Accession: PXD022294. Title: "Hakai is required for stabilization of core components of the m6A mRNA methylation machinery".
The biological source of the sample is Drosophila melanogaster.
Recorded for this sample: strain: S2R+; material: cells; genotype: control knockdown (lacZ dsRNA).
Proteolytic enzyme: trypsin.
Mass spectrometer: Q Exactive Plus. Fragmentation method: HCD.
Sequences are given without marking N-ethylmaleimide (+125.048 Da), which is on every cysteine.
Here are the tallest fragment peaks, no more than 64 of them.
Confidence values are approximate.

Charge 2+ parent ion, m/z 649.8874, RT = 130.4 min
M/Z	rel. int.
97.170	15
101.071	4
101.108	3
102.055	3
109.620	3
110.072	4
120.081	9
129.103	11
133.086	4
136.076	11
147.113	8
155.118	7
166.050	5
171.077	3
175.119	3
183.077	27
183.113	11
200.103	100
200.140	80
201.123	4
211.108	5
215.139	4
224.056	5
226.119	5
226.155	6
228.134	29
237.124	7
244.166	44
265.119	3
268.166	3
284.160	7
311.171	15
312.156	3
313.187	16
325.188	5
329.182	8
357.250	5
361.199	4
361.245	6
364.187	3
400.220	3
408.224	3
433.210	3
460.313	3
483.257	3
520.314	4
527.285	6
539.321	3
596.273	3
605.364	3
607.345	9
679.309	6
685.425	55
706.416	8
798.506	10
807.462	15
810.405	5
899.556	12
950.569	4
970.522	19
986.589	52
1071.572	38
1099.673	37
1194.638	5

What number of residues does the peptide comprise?
12 residues long.

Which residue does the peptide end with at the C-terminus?
K = lysine.

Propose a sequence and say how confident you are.
1) AQISTLPQVTLK | 0.99

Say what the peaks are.
147.113 y1+, 361.245 y3+, 460.313 y4+, 685.425 y6+, 798.506 y7+, 899.556 y8+, 986.589 y9+, 1099.673 y10+, 200.103 b2+, 313.187 b3+, 400.220 b4+, 129.103 y1-H2O+, 605.364 y11-H2O++, 183.077 b2-NH3+, 483.257 b5-H2O+, 183.113 int. IS-H2O, 201.123 int. IS, 215.139 int. TL, 226.119 int. PQ, 325.188 int. PQV, 539.321 int. PQVTL, 101.071 Imm-Q, 101.108 Imm-K
Likely interfering peptide: NLTYTVSYIPK [z=2] - 228.134 b2+, 244.166 y2+, 329.182 b3+, 357.250 y3+, 520.314 y4+, 607.345 y5+, 706.416 y6+, 807.462 y7+, 970.522 y8+, 1071.572 y9+